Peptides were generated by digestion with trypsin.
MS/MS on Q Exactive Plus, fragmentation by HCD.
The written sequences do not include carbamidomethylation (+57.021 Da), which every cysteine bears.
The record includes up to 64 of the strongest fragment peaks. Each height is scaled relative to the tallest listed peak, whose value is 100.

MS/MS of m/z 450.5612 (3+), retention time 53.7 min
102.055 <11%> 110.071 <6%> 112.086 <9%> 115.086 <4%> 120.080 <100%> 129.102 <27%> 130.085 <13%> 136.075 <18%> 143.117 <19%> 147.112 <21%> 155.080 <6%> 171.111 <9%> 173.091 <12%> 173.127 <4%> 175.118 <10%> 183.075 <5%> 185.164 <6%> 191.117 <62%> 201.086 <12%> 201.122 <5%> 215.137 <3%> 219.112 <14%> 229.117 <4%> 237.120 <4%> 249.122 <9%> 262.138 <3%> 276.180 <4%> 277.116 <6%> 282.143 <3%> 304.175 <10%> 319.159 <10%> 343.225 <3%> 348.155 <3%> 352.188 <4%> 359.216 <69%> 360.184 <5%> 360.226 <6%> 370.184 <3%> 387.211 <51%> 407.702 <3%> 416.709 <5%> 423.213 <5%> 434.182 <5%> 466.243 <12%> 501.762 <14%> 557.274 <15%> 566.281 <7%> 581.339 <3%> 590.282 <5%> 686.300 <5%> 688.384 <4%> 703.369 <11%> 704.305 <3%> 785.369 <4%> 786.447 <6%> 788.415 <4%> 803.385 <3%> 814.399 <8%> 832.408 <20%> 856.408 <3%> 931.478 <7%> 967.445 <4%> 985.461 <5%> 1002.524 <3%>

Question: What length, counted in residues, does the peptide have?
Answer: Its length is 12 residues.

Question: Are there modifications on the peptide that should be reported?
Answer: None to report.

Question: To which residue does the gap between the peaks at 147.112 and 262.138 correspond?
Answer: The step is 115.026; aspartate (D) has residue mass 115.027 and matches it.

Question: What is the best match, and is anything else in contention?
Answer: AFEAVELRDGDK [0.99]

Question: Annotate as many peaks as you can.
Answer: 102.055 -> immonium E, 112.086 -> immonium R-NH3, 120.080 -> immonium F, 129.102 -> y1-H2O, 130.085 -> y1-NH3, 143.117 -> internal-AV-CO, 147.112 -> y1, 171.111 -> internal-AV, 173.091 -> internal-EA-CO, 183.075 -> internal-EA-H2O, 191.117 -> a2, 201.086 -> internal-EA, 201.122 -> internal-VE-CO, 219.112 -> b2, 229.117 -> internal-VE, 249.122 -> internal-FE-CO, 262.138 -> y2, 277.116 -> internal-FE, 319.159 -> y3, 348.155 -> b3, 352.188 -> y6++, 407.702 -> y7-H2O++, 416.709 -> y7++, 434.182 -> y4, 466.243 -> y8++, 501.762 -> y9++, 557.274 -> y10-H2O++, 566.281 -> y10++, 590.282 -> y5, 703.369 -> y6, 814.399 -> y7-H2O, 832.408 -> y7, 931.478 -> y8, 1002.524 -> y9

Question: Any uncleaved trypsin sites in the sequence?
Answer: 1, C-terminal to R8.

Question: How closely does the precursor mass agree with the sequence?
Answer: Theoretical m/z 450.5614; mass error -0.4 ppm.